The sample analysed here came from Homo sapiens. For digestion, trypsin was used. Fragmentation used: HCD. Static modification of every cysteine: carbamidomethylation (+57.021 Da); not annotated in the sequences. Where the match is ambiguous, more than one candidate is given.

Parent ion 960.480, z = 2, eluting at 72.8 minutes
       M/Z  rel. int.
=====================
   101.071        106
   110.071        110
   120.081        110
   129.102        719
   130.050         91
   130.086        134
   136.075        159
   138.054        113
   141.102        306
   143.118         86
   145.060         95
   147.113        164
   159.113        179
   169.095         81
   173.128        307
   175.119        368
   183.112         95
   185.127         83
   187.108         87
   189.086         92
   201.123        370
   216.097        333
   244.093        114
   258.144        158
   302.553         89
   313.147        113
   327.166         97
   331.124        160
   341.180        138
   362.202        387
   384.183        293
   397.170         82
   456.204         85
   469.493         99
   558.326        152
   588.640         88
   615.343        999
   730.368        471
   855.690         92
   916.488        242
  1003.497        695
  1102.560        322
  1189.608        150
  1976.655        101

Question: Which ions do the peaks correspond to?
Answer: 615.343 -> y6, 129.102 -> y1-H2O, 1003.497 -> y10, 730.368 -> y7, 362.202 -> y3, 201.123 -> b2, 216.097 -> int. SQ, 1102.560 -> y11, 173.128 -> a2, 916.488 -> y9, 159.113 -> int. SV-CO, 147.113 -> y1, 331.124 -> int. SGAD, 258.144 -> y2-NH3, 558.326 -> y5, 1189.608 -> y12, 341.180 -> int. GPVS, 130.086 -> y1-NH3, 244.093 -> int. GAD, 101.071 -> immonium Q, 145.060 -> int. SG, 183.112 -> b2-H2O, 189.086 -> int. TS, 187.108 -> int. SV, 169.095 -> int. SV-H2O

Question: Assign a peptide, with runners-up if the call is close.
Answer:
1. LSVSGADTSVSSVDGPVSQK | 99%

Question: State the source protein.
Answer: Sentrin-specific protease 5 (SENP5, Q96HI0), residues 413 to 432.

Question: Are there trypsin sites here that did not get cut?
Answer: No.

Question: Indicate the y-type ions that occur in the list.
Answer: y1, y3, y5, y6, y7, y9, y10, y11 and y12.